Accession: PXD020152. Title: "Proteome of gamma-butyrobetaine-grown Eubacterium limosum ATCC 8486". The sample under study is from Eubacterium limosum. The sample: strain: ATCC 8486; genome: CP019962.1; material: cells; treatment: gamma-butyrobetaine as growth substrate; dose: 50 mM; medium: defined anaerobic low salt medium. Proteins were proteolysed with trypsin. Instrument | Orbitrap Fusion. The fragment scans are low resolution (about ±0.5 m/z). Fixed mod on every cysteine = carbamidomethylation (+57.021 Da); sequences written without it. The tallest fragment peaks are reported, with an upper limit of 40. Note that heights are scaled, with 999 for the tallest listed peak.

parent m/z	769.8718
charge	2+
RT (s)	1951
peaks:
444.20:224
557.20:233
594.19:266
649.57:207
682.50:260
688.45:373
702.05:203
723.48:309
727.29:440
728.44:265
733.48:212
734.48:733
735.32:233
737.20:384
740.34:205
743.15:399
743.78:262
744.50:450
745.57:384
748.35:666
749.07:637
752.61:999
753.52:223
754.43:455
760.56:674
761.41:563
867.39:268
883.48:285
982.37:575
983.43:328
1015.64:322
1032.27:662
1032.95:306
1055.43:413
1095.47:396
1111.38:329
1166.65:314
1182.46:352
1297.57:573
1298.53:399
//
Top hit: LQMALDICGNFEK
Match probability: 99%
Modifications: only the fixed ones | Formula: C66H107N17O21S2 | Error: +1.4 ppm | Bonds covered: 7 of 12 | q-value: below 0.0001
Peak assignments: b4 at 444.20; b5 at 557.20; y5 at 594.19; y11++ at 649.57; y6 at 754.43; precursor-H2O++ at 760.56; y7 at 867.39; y8 at 982.37; y8 isotope at 983.43; y9 at 1095.47; y10 at 1166.65; y11 at 1297.57; y11 isotope at 1298.53